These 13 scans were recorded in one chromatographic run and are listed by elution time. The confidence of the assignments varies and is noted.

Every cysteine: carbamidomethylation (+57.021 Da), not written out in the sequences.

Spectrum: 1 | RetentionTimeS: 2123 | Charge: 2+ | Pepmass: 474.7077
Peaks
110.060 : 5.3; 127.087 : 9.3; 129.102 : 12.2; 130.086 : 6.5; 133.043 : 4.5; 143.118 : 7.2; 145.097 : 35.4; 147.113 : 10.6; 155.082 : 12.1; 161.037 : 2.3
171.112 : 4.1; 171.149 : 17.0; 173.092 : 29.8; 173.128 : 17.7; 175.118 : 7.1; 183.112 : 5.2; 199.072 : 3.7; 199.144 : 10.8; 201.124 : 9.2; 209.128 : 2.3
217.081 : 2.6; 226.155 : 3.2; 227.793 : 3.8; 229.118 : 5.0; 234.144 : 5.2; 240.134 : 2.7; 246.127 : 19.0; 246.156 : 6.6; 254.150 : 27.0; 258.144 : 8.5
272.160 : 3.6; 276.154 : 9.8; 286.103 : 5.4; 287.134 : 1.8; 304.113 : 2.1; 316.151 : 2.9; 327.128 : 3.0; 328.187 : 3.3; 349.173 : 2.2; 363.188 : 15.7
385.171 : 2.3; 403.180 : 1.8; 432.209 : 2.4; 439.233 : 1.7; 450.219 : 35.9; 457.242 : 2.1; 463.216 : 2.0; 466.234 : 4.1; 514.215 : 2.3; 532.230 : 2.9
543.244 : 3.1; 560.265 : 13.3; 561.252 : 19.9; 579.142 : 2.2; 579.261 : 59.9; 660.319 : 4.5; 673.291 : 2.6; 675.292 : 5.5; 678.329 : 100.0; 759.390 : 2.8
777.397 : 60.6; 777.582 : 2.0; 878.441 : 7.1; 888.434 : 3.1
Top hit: CIDPNDSK (good)
Elemental formula: C37H61N11O16S; Precursor mass error: -1.1 ppm; Share of listed intensity explained: 12%; Bonds covered: 6 of 7
Peak labels: {"129.102": "y1-H2O", "130.086": "y1-NH3", "133.043": "a1", "147.113": "y1", "234.144": "y2", "246.127": "a2", "349.173": "y3", "463.216": "y4", "543.244": "y5-NH3", "560.265": "y5", "675.292": "y6"}

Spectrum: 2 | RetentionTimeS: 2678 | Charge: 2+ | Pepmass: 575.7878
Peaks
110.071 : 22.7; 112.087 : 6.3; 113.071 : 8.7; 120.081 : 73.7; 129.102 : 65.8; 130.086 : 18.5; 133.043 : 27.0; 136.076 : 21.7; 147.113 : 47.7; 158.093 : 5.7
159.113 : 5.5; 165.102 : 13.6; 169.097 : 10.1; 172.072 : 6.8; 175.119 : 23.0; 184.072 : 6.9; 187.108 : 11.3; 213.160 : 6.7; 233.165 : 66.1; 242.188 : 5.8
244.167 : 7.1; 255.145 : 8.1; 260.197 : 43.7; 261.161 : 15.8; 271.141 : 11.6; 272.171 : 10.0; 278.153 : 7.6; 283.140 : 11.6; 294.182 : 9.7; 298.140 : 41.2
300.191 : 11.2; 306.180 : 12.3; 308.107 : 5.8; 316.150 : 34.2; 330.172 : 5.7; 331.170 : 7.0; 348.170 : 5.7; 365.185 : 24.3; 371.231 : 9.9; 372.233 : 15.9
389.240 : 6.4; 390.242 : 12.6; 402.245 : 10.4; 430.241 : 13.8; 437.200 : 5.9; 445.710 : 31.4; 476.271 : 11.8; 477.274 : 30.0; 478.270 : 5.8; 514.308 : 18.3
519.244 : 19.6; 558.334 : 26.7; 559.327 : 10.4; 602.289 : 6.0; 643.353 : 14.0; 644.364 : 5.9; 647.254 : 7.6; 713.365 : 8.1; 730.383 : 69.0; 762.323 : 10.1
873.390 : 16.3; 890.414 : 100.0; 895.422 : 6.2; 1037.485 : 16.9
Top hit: LFCSENRPK (firm)
Elemental formula: C49H79N15O15S; Precursor mass error: +0.8 ppm; Share of listed intensity explained: 51%; Bonds covered: 7 of 8
Peak labels: {"112.087": "imm(R-NH3)", "120.081": "imm(F)", "129.102": "y1-H2O", "130.086": "y1-NH3", "133.043": "imm(C(cam))", "147.113": "y1", "233.165": "a2", "244.167": "y2", "261.161": "b2", "308.107": "FC internal", "437.200": "y7-NH3++", "445.710": "y7++", "514.308": "y4", "519.244": "y8++", "643.353": "y5", "730.383": "y6", "873.390": "y7-NH3", "890.414": "y7", "1037.485": "y8"}

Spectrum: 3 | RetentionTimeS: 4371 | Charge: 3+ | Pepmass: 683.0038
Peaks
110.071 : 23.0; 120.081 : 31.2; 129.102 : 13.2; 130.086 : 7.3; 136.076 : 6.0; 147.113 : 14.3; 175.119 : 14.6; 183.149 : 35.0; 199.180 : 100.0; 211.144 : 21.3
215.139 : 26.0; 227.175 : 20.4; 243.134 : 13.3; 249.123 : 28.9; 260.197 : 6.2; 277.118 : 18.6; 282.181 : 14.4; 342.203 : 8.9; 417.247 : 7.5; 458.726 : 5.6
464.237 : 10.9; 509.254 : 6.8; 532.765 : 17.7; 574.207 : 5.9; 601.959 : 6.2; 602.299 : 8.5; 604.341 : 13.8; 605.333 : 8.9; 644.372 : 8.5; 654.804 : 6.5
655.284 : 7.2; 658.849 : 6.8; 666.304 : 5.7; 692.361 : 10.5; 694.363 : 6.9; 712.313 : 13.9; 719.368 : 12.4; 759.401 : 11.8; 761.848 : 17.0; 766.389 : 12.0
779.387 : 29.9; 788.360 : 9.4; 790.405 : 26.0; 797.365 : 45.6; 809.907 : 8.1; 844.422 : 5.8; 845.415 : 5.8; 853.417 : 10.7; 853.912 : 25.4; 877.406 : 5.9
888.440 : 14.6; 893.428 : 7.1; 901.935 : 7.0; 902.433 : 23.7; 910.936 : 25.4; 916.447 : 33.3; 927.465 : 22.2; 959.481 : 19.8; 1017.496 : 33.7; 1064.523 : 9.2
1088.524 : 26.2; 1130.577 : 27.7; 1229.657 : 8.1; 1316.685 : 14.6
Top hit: LEPLAVDEDHHADLTQSR as its M+1 isotope (firm)
Elemental formula: C86H136N26O32; Share of listed intensity explained: 35%; Bonds covered: 12 of 17
Peak labels: {"110.071": "imm(H)", "175.119": "y1", "215.139": "a2", "243.134": "b2", "282.181": "PLA internal", "464.237": "y8++", "532.765": "y9++", "601.959": "y16+++", "602.299": "y16+++ iso1", "604.341": "y5", "654.804": "y11++", "712.313": "y12++", "719.368": "y6", "761.848": "y13++", "788.360": "y14-H2O++", "790.405": "y7", "797.365": "y14++", "853.912": "y15++", "893.428": "y16-H2O++", "902.433": "y16++", "927.465": "y8", "1064.523": "y9"}

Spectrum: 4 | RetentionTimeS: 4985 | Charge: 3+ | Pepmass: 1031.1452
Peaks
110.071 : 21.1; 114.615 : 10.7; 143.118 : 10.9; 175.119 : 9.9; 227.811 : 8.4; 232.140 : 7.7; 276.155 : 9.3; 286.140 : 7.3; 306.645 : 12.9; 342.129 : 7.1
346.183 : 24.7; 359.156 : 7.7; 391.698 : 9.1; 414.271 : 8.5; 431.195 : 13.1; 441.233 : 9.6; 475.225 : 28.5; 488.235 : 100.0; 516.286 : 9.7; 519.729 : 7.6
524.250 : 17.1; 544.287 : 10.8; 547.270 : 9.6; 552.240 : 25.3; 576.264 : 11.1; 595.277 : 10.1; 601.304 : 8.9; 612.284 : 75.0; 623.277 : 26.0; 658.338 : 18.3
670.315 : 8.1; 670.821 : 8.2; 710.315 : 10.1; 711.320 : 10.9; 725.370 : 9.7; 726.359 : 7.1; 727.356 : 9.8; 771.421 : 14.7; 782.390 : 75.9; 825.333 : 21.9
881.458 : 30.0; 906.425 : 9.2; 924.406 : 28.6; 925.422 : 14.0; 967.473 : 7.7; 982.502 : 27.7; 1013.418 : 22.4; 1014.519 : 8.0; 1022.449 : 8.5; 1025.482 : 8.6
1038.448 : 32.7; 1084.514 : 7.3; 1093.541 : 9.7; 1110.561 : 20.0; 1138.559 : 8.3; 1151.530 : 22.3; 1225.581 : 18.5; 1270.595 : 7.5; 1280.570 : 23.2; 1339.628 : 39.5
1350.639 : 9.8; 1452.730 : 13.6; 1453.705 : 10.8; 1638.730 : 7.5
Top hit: AVDEHASDVNLETGAELN[Deamidated]DQTVGIHENGR (tentative)
Peak labels: {"110.071": "imm(H)", "143.118": "a2", "175.119": "y1", "232.140": "y2", "286.140": "b3", "306.645": "y5++", "346.183": "y3", "359.156": "ETGA internal", "391.698": "y7++", "441.233": "y8++", "475.225": "y4", "519.729": "b10++", "524.250": "a5", "547.270": "y10-NH3++", "552.240": "b5", "576.264": "b11++", "612.284": "y5", "623.277": "b6", "710.315": "b7", "725.370": "y6", "727.356": "y13++", "782.390": "y7", "825.333": "b8", "881.458": "y8", "906.425": "y17++", "924.406": "b9", "982.502": "y9", "1038.448": "b10", "1084.514": "y20++", "1093.541": "y10-NH3", "1110.561": "y10", "1151.530": "b11", "1225.581": "y11", "1270.595": "y24++", "1280.570": "b12", "1453.705": "y13", "1638.730": "b16"}

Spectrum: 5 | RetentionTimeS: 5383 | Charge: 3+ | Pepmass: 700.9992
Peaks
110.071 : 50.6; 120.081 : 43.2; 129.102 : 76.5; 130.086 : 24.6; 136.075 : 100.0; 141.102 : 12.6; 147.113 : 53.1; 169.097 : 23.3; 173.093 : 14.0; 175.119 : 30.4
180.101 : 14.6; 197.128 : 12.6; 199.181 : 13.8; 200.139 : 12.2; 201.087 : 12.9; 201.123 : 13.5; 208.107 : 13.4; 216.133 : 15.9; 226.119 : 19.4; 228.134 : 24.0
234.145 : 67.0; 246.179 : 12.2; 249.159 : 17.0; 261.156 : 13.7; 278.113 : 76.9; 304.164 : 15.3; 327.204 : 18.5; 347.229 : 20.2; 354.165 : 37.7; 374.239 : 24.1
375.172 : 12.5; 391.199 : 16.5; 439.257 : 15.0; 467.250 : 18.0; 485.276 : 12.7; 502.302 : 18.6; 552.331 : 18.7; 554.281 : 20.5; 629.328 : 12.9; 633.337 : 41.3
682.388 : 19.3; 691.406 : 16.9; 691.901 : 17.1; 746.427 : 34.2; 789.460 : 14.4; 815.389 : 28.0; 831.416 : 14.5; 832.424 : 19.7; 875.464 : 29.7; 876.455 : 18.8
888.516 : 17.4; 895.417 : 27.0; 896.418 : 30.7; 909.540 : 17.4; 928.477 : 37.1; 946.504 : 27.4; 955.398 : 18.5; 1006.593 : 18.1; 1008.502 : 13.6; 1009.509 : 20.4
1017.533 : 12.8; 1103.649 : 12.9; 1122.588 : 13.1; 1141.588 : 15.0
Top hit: KNPGVGN[Deamidated]GDDEAAELMQQVK (fair); else KN[Deamidated]PGVGNGDDEAAELMQQVK (speculative)
The doubt is over which residue is modified.
Peak labels (top candidate): {"129.102": "y1-H2O", "130.086": "y1-NH3", "147.113": "y1", "226.119": "b2-NH3", "246.179": "y2", "374.239": "y3", "485.276": "y4-NH3", "502.302": "y4", "633.337": "y5", "746.427": "y6", "875.464": "y7", "928.477": "y8-H2O", "946.504": "y8", "955.398": "b10", "1017.533": "y9"}

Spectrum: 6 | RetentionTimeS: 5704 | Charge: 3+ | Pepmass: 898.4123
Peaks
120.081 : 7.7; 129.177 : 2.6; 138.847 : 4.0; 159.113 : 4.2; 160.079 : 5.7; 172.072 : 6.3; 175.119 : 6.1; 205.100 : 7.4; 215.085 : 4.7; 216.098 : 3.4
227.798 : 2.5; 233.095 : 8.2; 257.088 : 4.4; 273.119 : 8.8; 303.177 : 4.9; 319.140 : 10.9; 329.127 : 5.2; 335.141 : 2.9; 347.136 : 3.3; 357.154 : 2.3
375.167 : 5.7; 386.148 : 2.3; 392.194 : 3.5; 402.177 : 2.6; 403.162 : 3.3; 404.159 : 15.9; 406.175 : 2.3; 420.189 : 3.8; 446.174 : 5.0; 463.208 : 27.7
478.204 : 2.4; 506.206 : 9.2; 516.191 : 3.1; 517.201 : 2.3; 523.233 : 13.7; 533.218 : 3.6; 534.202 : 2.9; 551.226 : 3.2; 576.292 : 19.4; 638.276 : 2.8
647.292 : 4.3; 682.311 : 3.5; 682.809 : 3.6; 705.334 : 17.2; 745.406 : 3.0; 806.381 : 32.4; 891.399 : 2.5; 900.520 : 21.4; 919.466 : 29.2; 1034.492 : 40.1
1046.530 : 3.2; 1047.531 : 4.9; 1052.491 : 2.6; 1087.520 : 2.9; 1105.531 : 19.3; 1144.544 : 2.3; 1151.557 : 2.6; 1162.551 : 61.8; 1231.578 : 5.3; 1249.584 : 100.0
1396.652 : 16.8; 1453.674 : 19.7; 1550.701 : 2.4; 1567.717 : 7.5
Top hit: unassigned

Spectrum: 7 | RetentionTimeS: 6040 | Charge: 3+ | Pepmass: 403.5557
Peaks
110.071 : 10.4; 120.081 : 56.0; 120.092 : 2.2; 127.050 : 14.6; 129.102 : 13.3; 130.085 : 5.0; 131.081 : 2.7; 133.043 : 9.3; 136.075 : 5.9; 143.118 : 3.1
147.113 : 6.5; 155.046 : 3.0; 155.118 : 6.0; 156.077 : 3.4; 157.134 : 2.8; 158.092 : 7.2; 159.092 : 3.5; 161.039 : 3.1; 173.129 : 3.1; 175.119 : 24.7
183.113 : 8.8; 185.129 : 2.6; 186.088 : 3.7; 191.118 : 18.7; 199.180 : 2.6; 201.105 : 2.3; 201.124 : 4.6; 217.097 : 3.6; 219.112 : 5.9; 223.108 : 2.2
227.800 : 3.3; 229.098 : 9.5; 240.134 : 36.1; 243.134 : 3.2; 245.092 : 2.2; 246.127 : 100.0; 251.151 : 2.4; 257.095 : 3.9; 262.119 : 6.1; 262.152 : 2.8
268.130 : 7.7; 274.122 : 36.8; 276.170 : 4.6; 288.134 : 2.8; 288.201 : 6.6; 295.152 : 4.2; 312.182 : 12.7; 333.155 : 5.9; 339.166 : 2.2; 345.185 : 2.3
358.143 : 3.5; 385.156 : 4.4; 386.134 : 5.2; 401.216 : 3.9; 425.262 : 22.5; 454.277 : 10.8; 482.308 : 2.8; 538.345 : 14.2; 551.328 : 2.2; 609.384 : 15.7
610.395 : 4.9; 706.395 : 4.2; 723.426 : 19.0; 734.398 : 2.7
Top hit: D[Dehydrated]GLAFNALIHR (good)
Elemental formula: C55H85N17O14; Precursor mass error: -0.8 ppm; Share of listed intensity explained: 49%; Bonds covered: 9 of 10
Peak labels: {"110.071": "imm(H)", "120.081": "imm(F)", "127.050": "a2", "155.046": "b2", "157.134": "LA-CO internal", "158.092": "y1-NH3", "175.119": "y1", "185.129": "LA internal", "186.088": "NA internal", "191.118": "AF-CO internal", "219.112": "AF internal", "240.134": "a3", "251.151": "IH internal", "262.119": "FN internal", "268.130": "b3", "295.152": "y2-NH3", "312.182": "y2", "333.155": "AFN internal", "339.166": "b4", "425.262": "y3", "538.345": "y4", "609.384": "y5", "706.395": "y6-NH3", "723.426": "y6"}

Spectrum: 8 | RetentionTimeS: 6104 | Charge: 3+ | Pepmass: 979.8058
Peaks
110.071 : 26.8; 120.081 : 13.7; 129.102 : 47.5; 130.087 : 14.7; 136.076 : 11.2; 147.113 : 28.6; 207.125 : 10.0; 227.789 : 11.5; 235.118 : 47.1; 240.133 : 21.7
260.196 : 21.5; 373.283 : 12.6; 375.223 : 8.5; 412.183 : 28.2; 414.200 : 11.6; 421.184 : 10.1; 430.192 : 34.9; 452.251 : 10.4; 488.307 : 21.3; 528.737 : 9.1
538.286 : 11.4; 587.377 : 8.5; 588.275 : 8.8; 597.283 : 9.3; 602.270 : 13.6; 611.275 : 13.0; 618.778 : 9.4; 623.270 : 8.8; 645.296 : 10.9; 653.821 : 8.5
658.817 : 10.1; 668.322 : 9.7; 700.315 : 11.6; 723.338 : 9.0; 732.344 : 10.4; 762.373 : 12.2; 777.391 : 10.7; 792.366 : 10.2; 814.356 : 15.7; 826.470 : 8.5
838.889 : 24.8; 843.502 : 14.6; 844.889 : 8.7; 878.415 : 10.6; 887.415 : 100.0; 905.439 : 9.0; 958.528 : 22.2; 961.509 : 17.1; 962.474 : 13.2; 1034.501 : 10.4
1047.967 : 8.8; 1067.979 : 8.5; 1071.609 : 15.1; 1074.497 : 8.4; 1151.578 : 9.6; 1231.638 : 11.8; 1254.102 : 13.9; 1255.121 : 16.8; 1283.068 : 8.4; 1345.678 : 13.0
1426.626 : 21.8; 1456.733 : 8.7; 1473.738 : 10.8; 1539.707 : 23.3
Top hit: EKGDPHLCHFLEQNCLDQQVDILK as its M+1 isotope (firm)
Elemental formula: C126H198N36O41S2; Share of listed intensity explained: 56%; Bonds covered: 15 of 23
Peak labels: {"110.071": "imm(H)", "120.081": "imm(F)", "129.102": "y1-H2O", "130.087": "y1-NH3", "147.113": "y1", "207.125": "PH-CO internal", "235.118": "PH internal", "240.133": "b2-H2O", "260.196": "y2", "373.283": "y3", "412.183": "b4-H2O", "430.192": "b4", "488.307": "y4", "528.737": "b9-H2O++", "587.377": "y5", "602.270": "b10-H2O++", "611.275": "b10++", "645.296": "PHLCH internal", "658.817": "b11-H2O++", "723.338": "b12-H2O++", "732.344": "b12++", "777.391": "b7", "792.366": "PHLCHF internal", "826.470": "y7-NH3", "843.502": "y7", "844.889": "b14-NH3++", "958.528": "y8", "1071.609": "y9", "1074.497": "b9", "1231.638": "y10", "1254.102": "y20++", "1345.678": "y11", "1456.733": "y12-NH3", "1473.738": "y12"}

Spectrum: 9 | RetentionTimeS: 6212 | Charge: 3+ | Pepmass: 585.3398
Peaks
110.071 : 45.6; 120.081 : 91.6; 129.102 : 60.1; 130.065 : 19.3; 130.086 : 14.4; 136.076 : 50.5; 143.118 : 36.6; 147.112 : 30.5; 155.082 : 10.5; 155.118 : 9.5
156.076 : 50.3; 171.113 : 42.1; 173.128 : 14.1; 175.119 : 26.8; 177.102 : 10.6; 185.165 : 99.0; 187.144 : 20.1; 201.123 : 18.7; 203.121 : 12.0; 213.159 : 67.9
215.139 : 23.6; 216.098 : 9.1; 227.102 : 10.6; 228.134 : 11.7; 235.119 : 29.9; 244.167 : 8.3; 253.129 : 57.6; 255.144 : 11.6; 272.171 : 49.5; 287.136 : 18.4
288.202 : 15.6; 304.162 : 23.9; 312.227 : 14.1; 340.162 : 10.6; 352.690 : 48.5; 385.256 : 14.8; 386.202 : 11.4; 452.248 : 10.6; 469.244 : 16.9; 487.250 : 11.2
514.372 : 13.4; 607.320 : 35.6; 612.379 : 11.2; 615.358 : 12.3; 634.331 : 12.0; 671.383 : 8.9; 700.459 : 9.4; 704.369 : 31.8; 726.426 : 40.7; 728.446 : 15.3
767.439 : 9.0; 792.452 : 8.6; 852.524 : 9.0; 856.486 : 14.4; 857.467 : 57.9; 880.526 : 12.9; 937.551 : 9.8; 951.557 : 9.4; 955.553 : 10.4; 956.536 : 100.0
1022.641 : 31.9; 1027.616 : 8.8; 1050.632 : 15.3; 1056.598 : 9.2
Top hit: VALEGLRPTIPPGISPH (firm)
Elemental formula: C80H132N22O22; Precursor mass error: +5.1 ppm; Share of listed intensity explained: 30%; Bonds covered: 8 of 16
Peak labels: {"110.071": "imm(H)", "143.118": "a2", "156.076": "y1", "171.113": "b2", "235.119": "y2-H2O", "253.129": "y2", "304.162": "y6++", "340.162": "y3", "352.690": "y7++", "452.248": "b5-H2O", "607.320": "y6", "671.383": "y13++", "704.369": "y7", "792.452": "y15++", "937.551": "b9", "1022.641": "a10", "1050.632": "b10"}

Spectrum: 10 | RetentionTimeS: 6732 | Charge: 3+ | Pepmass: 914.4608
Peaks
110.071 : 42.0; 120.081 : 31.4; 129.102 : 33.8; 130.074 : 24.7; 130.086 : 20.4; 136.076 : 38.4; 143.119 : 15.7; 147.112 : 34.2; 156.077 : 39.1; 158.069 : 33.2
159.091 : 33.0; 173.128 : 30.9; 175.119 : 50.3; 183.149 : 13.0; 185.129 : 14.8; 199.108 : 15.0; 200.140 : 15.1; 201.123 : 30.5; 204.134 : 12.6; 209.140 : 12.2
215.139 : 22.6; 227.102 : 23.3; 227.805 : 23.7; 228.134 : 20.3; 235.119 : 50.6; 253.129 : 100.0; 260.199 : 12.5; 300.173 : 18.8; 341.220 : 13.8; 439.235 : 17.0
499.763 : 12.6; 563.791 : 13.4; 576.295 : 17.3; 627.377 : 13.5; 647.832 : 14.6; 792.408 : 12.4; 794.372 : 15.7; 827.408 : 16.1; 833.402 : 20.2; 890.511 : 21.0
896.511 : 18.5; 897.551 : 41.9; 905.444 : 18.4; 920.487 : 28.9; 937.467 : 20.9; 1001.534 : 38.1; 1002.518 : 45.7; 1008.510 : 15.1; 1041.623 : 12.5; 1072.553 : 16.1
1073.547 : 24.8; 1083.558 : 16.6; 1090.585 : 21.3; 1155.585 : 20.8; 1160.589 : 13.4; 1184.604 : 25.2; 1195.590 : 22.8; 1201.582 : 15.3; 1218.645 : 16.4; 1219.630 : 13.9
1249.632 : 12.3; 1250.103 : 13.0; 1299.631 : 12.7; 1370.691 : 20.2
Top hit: VPGVDVSSSLGAGSVEVQAPSLQ[Deamidated]SGDIGK (fair); else VPGVDVSSSLGAGSVEVQ[Deamidated]APSLQSGDIGK (speculative)
The doubt is over which residue is modified.
Peak labels (top candidate): {"129.102": "y1-H2O", "130.086": "y1-NH3", "147.112": "y1", "204.134": "y2", "576.295": "y6", "905.444": "y9", "1002.518": "y10", "1073.547": "y11", "1195.590": "b14-H2O", "1201.582": "y12"}

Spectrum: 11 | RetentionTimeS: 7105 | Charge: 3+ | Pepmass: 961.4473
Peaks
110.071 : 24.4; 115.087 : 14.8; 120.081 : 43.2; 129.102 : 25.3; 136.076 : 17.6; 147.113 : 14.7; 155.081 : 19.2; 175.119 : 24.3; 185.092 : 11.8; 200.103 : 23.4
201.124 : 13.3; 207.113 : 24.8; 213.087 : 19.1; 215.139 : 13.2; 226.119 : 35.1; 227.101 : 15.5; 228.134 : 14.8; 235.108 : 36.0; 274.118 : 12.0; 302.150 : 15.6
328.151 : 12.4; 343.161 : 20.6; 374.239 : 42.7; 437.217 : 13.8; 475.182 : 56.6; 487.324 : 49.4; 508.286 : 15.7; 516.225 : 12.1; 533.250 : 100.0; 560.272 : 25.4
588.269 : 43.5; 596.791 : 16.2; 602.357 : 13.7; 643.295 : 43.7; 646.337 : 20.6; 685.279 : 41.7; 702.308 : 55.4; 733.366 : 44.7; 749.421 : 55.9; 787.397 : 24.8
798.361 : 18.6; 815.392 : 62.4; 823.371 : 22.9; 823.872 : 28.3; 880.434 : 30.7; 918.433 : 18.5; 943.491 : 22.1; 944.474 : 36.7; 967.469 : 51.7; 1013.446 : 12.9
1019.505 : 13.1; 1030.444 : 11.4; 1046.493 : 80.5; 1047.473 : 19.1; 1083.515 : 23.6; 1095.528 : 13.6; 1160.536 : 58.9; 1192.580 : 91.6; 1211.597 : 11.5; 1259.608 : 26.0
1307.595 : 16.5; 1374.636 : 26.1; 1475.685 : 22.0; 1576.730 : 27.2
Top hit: AQFTDAGNLEPETSLDPQSFSLPTCR as its M+1 isotope (firm)
Elemental formula: C123H189N33O45S; Share of listed intensity explained: 32%; Bonds covered: 12 of 25
Peak labels: {"120.081": "imm(F)", "175.119": "y1", "200.103": "b2", "328.151": "PET internal", "516.225": "y4-NH3", "533.250": "y4", "596.791": "y10++", "643.295": "PETSLD internal", "646.337": "y5", "733.366": "y6", "880.434": "y7", "918.433": "b9", "967.469": "y8", "1030.444": "b10-NH3", "1047.473": "b10", "1095.528": "y9", "1192.580": "y10", "1307.595": "y11"}

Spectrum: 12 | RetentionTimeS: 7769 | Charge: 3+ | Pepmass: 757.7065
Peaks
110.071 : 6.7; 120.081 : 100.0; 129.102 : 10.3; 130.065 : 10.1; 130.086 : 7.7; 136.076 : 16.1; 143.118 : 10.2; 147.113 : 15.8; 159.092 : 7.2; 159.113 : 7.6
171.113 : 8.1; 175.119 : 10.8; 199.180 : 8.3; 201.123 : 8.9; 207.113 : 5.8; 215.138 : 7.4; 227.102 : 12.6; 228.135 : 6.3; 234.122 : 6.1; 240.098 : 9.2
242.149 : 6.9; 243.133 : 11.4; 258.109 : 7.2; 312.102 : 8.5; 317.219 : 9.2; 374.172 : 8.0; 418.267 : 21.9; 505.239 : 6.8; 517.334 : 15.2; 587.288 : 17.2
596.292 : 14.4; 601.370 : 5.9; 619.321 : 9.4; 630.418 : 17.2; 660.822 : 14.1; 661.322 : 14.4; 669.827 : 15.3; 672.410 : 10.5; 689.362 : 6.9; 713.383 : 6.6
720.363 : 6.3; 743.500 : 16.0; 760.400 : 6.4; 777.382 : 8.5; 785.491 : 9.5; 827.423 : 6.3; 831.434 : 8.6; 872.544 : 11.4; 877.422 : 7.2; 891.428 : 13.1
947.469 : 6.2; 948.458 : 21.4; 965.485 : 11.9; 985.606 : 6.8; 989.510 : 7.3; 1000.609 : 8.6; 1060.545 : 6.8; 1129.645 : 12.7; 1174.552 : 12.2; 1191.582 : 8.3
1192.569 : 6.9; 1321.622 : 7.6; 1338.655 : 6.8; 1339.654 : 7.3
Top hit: NFESLSEAFSVASAAAALSQN[Deamidated]R (tentative); else NFESLSEAFSVASAAAALSQ[Deamidated]NR (speculative)
The doubt is over which residue is modified.
Peak labels (top candidate): {"120.081": "imm(F)", "175.119": "y1", "234.122": "a2", "505.239": "y4", "689.362": "y6", "760.400": "y7", "831.434": "y8", "989.510": "y10", "1060.545": "y11"}

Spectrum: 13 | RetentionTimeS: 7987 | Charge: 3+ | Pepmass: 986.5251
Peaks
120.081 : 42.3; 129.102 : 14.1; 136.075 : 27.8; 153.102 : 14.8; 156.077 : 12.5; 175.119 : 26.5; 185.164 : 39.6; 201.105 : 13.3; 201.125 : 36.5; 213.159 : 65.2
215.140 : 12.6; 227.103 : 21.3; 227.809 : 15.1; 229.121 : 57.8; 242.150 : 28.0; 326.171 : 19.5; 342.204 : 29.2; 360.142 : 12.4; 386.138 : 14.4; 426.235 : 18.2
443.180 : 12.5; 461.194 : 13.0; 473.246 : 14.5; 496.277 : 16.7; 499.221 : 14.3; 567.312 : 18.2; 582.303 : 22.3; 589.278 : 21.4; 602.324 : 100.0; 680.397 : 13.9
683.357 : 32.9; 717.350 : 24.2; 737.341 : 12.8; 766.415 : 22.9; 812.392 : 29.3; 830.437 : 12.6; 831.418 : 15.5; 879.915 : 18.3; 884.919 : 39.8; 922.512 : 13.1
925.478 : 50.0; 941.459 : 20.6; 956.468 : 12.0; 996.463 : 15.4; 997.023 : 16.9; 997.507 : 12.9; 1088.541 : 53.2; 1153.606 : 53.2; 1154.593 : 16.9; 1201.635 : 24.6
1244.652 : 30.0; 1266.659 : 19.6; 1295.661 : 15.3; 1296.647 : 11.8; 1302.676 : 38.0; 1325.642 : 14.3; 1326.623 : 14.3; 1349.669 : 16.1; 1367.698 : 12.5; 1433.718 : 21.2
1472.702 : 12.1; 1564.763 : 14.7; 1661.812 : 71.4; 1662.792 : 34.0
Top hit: unassigned

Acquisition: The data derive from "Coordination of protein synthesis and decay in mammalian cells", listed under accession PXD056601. The sample was taken from Mus musculus. Protein digestion was performed with trypsin. Instrument = Orbitrap Exploris 480; fragmentation = HCD.